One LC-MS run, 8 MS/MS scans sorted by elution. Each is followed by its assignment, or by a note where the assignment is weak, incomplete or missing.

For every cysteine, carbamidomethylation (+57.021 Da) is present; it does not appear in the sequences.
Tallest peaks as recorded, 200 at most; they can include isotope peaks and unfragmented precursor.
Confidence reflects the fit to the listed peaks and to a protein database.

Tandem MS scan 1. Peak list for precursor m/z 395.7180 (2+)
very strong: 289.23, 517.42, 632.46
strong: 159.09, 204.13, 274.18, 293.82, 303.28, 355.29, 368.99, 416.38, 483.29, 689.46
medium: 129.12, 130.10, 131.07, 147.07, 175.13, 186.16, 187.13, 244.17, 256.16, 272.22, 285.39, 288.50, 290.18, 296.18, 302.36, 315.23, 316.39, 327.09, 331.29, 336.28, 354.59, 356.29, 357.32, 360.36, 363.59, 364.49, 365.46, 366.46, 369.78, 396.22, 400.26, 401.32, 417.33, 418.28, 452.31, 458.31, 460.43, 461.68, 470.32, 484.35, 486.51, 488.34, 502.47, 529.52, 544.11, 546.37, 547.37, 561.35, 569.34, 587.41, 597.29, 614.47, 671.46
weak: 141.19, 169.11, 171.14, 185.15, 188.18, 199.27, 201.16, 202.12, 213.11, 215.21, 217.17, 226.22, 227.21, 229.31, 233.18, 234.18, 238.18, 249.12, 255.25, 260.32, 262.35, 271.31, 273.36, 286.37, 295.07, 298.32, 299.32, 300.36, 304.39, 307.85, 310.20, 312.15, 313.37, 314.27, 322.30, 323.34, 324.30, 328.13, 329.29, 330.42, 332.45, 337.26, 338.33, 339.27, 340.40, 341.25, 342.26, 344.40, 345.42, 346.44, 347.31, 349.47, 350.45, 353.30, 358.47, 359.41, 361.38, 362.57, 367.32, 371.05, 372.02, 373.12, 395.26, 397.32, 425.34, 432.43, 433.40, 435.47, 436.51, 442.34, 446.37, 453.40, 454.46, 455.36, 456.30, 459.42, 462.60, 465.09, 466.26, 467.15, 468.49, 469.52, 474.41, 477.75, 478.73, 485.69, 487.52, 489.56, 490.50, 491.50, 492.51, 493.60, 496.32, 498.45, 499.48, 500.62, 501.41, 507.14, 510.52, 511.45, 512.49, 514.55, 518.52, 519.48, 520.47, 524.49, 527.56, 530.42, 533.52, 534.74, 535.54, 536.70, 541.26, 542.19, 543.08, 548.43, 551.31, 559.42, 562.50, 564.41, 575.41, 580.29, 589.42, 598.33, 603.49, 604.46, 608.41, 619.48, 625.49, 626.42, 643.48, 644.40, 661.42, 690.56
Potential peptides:
  TGDTIVGK	high, 98%
Explained peaks: 632.46: y6; 517.42: y5; 689.46: y7; 204.13: y2; 303.28: y3; 159.09: b2; 274.18: b3; 416.38: y4; 470.32: b5-H2O; 187.13: y2-NH3; 587.41: b6; 569.34: b6-H2O; 488.34: b5; 614.47: y6-H2O; 256.16: b3-H2O; 129.12: y1-H2O; 186.16: y2-H2O; 518.52: y5 13C; 644.40: b7; 690.56: y7 13C

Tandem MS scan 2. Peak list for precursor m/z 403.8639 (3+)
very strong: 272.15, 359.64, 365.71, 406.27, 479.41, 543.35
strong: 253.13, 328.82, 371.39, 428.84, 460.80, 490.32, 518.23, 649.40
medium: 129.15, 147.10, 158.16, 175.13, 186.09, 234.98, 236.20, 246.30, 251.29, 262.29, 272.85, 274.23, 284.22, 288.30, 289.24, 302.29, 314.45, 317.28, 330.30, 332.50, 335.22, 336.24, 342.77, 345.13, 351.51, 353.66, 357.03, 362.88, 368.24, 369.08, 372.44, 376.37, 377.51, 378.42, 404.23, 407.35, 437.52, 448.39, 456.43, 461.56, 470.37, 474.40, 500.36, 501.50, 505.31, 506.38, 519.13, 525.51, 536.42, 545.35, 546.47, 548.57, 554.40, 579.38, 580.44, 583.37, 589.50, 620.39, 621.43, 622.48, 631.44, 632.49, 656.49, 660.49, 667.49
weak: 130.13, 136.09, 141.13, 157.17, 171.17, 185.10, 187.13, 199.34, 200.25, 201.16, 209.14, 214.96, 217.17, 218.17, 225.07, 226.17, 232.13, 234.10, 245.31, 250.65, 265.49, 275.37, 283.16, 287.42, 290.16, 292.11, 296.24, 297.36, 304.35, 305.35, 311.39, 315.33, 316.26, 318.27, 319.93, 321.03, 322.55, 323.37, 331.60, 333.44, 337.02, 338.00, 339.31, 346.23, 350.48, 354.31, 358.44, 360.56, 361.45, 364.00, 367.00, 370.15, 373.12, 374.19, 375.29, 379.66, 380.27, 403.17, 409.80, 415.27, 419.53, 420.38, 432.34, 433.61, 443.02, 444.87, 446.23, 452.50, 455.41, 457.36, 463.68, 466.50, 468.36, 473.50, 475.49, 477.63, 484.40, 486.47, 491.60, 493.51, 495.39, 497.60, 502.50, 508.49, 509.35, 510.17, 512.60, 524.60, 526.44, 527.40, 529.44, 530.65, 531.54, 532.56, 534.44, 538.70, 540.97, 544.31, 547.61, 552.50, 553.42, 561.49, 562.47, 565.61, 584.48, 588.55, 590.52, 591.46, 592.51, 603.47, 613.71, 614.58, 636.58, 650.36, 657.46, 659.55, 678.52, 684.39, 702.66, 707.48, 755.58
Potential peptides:
  DHTTVLHACR	high, 98%
Explained peaks: 479.41: y8++; 406.27: y3; 365.71: y9+++; 272.15: y4++; 543.35: y4; 253.13: b2; 428.84: y7++; 328.82: y5++; 518.23: b9++; 649.40: b6-H2O; 175.13: y1; 656.49: y5; 335.22: y2; 667.49: b6; 407.35: y3 13C; 544.31: y4 13C; 650.36: b6-H2O 13C; 657.46: y5 13C

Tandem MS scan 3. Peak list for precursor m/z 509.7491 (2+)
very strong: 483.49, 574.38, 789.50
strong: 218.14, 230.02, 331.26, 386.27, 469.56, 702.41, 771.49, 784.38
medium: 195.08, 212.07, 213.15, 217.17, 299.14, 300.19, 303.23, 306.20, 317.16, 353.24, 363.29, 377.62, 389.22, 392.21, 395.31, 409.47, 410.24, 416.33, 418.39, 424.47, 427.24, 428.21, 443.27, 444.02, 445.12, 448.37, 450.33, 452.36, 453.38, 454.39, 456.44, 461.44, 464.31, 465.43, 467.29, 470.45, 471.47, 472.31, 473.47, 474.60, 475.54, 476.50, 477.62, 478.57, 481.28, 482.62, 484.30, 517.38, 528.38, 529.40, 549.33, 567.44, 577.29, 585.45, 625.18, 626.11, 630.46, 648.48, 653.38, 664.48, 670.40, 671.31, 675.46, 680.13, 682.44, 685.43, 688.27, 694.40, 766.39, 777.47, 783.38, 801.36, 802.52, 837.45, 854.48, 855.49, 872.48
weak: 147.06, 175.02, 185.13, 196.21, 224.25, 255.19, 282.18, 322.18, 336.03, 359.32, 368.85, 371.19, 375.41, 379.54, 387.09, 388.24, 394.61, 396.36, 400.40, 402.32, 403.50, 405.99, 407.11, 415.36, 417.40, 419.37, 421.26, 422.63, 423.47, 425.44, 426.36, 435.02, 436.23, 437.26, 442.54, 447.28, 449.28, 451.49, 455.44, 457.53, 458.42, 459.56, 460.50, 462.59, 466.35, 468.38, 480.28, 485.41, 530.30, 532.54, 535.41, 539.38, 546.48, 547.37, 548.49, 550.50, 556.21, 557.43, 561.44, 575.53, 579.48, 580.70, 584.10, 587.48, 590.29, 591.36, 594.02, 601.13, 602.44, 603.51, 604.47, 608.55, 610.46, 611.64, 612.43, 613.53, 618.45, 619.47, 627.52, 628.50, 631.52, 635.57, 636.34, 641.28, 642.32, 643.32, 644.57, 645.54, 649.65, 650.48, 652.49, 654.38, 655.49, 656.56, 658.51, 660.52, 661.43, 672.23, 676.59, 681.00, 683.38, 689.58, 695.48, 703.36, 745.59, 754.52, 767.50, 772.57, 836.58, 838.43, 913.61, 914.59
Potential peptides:
  DNSQGWIAK	high, 98%
Explained peaks: 574.38: y5; 789.50: y7; 702.41: y6; 386.27: y7-H2O++; 331.26: y3; 230.02: b2; 218.14: y2; 784.38: b7-NH3; 517.38: y4; 671.31: b6-NH3; 299.14: b3-H2O; 452.36: y8++; 213.15: b2-NH3; 428.21: b4-NH3; 395.31: y7++; 685.43: y6-NH3; 854.48: b8-H2O; 688.27: b6; 427.24: b4-H2O; 212.07: b2-H2O; 872.48: b8; 317.16: b3; 783.38: b7-H2O; 801.36: b7; 575.53: y5 13C; 672.23: b6-NH3 13C; 703.36: y6 13C

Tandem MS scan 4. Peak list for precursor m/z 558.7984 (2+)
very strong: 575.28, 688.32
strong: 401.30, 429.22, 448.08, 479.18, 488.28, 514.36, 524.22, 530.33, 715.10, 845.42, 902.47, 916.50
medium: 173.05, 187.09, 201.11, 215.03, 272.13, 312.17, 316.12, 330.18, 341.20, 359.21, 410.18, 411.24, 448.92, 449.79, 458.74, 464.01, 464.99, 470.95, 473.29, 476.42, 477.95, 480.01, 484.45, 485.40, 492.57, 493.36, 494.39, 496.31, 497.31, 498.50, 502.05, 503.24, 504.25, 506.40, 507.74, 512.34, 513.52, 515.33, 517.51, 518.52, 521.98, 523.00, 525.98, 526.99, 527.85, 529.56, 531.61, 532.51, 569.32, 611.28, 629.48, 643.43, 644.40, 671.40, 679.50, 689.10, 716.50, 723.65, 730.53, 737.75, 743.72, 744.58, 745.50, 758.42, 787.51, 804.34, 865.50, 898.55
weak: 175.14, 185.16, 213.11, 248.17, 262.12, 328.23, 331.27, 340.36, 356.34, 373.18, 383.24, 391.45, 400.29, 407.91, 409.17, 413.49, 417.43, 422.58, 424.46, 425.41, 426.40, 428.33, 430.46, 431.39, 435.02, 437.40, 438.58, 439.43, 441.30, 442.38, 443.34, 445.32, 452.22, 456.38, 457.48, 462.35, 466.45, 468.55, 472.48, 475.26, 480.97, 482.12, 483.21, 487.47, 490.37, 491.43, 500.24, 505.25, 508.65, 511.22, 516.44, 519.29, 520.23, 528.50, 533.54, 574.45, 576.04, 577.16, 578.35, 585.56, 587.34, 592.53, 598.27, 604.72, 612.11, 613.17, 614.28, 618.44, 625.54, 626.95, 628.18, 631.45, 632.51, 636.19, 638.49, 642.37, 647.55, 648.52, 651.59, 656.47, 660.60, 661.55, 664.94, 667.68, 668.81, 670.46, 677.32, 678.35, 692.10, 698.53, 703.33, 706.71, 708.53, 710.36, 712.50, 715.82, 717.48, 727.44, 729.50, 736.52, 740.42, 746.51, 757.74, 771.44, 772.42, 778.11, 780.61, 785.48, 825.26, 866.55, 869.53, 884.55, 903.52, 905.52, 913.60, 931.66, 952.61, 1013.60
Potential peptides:
  LTDVISPSER	fairly high, 95%
Explained peaks: 575.28: y5; 688.32: y6; 429.22: b4; 514.36: a5; 524.22: b5-H2O; 488.28: y4; 401.30: a4; 902.47: y8; 330.18: b3; 611.28: b6-H2O; 629.48: b6; 787.51: y7; 312.17: b3-H2O; 411.24: b4-H2O; 175.14: y1; 612.11: b6-H2O 13C; 903.52: y8 13C

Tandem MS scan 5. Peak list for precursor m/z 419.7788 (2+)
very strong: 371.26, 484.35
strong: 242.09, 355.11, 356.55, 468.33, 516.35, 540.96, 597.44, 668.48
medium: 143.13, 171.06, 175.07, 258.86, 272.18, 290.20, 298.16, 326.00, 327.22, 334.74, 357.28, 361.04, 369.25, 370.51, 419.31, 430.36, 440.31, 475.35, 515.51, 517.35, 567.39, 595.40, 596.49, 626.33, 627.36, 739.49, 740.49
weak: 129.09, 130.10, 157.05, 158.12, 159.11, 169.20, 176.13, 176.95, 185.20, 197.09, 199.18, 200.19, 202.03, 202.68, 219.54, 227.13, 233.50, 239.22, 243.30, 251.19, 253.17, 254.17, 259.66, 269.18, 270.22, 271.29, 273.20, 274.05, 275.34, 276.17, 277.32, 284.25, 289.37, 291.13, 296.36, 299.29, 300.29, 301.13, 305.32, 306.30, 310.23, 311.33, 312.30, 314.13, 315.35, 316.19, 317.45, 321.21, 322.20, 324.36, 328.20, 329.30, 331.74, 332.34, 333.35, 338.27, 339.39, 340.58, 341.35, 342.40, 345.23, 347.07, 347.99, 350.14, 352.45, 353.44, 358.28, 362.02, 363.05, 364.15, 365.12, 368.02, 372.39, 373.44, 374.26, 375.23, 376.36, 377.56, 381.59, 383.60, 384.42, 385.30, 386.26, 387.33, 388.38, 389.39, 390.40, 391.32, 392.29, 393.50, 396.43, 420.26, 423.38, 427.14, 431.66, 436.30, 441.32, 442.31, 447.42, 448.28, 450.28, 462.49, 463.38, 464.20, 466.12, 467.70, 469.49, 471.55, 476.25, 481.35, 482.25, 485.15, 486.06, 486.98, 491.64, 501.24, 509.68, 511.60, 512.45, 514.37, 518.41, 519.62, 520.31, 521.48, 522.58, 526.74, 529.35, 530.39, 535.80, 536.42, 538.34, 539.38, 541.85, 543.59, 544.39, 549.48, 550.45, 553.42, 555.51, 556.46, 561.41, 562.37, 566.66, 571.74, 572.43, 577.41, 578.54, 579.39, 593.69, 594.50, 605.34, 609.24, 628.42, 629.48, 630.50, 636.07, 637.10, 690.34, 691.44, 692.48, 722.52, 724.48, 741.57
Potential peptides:
  QLILVPR	medium, 65%
Explained peaks: 484.35: y4; 371.26: y3; 468.33: b4; 355.11: b3; 597.44: y5; 242.09: b2; 327.22: a3; 272.18: y2; 567.39: b5; 440.31: a4; 175.07: y1; 469.49: b4 13C; 338.27: b3-NH3; 485.15: y4 13C; 372.39: y3 13C

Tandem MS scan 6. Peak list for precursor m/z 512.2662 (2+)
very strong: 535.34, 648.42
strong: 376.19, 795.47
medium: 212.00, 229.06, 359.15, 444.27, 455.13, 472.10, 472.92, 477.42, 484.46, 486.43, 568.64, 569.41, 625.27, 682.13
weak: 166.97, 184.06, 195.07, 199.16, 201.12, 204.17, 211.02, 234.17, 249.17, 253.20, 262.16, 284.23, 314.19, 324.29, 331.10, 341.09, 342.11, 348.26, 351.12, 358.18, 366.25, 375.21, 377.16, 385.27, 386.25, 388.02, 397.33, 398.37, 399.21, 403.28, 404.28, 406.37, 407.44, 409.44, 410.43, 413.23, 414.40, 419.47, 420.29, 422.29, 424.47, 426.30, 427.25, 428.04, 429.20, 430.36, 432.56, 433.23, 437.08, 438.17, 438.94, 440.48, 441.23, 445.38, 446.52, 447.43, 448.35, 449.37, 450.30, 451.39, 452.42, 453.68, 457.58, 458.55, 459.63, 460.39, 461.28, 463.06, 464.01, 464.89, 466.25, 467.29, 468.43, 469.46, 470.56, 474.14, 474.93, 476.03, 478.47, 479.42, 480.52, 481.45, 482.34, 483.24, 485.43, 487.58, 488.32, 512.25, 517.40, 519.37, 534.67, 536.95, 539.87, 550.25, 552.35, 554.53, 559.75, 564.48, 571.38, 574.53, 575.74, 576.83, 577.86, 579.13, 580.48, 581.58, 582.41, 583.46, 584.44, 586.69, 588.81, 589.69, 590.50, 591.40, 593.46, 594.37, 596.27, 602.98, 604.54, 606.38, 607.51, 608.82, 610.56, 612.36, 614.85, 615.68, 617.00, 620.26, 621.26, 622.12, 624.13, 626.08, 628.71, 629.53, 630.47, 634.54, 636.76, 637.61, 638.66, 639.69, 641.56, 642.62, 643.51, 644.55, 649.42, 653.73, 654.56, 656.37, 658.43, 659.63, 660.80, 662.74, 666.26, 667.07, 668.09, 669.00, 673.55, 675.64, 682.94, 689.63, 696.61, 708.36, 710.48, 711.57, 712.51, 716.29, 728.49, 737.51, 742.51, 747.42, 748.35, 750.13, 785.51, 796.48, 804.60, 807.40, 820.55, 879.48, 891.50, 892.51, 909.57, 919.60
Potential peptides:
  NNFLPSFGK	high, 98%
Explained peaks: 535.34: y5; 648.42: y6; 795.47: y7; 376.19: b3; 472.10: b4-NH3; 455.13: y8++; 229.06: b2; 359.15: b3-NH3; 472.92: b4-NH3 13C; 212.00: b2-NH3; 461.28: a4; 438.17: y4; 358.18: b3-H2O; 377.16: b3 13C; 204.17: y2; 820.55: b7; 796.48: y7 13C; 649.42: y6 13C

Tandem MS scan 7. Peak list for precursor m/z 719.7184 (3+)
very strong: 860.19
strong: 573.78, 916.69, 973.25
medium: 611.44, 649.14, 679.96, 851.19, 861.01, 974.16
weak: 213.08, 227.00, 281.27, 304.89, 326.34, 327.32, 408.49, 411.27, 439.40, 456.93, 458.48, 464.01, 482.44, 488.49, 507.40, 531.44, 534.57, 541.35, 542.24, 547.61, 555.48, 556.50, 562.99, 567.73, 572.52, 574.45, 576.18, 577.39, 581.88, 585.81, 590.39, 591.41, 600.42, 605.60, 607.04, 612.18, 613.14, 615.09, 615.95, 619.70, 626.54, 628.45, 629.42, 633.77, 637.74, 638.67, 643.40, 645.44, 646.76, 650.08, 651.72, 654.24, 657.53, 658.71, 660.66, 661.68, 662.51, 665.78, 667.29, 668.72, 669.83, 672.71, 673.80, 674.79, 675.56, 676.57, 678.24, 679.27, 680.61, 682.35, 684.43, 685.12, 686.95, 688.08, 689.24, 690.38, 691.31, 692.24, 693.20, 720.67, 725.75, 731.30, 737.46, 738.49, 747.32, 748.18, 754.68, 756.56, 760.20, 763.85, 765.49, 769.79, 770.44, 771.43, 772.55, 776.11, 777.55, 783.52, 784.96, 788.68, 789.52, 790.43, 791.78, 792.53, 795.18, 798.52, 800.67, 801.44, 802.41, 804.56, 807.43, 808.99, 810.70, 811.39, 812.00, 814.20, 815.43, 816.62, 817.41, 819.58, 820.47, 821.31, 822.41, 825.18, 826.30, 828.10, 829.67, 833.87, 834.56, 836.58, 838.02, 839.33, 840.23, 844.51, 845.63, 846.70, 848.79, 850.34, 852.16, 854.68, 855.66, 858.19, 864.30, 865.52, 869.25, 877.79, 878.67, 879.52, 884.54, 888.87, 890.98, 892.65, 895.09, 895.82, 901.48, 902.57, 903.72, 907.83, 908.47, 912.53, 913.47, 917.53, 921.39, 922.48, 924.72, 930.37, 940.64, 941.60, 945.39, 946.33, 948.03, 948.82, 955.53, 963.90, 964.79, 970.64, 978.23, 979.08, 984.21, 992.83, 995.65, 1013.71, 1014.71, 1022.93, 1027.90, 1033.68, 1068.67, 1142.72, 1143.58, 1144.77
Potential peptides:
  IVILPNDHLETPHFEVQR	high, 98%
Explained peaks: 860.19: y14++; 973.25: y16++; 573.78: y14+++; 916.69: y15++; 649.14: y16+++; 611.44: y15+++; 851.19: y14-H2O++; 912.53: y7; 682.35: y17+++; 326.34: b3; 678.24: y5; 1022.93: y17++; 456.93: y7++; 507.40: y8++; 1142.72: y9; 688.08: y11-H2O++; 679.27: y5 13C; 913.47: y7 13C; 1143.58: y9 13C

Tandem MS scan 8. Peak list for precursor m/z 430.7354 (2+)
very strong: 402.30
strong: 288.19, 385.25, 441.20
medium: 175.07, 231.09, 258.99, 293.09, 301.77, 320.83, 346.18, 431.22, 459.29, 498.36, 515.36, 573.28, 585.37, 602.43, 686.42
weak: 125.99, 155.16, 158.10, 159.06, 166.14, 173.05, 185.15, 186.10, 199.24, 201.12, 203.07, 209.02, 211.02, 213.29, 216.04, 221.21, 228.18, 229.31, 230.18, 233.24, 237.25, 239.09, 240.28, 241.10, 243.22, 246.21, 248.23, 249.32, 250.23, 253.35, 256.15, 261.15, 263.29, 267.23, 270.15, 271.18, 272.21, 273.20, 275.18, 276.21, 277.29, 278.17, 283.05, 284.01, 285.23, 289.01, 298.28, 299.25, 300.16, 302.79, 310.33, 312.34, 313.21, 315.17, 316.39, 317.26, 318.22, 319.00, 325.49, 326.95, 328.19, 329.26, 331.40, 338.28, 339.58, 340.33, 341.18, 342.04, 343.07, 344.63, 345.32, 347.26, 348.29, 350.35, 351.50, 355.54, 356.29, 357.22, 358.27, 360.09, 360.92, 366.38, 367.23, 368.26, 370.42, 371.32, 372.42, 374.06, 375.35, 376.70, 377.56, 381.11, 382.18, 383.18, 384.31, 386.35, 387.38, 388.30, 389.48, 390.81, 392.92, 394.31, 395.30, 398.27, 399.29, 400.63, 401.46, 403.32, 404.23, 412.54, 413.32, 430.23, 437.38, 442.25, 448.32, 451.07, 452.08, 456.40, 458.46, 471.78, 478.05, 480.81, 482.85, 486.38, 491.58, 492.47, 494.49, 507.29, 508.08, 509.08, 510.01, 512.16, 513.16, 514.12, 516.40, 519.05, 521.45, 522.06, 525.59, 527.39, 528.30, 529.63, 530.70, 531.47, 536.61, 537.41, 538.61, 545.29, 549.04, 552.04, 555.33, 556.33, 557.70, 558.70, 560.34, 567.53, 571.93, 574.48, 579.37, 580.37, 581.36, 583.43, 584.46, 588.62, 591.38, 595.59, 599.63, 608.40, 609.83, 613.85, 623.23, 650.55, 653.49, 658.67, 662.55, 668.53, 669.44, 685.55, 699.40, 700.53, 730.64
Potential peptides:
  [Gln->pyro-Glu]-QFSLNLR	fairly high, 85%
Explained peaks: 402.30: y3; 288.19: y2; 441.20: b4-H2O; 385.25: y3-NH3; 459.29: b4; 346.18: b3; 301.77: y5++; 573.28: b5; 686.42: b6; 515.36: y4; 175.07: y1; 602.43: y5; 231.09: a2; 498.36: y4-NH3; 585.37: y5-NH3; 258.99: b2; 403.32: y3 13C; 384.31: y3-H2O; 555.33: b5-H2O; 318.22: a3; 386.35: y3-NH3 13C; 516.40: y4 13C; 442.25: b4-H2O 13C

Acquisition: enzyme=trypsin. The fragment scans are low resolution (about ±0.5 m/z).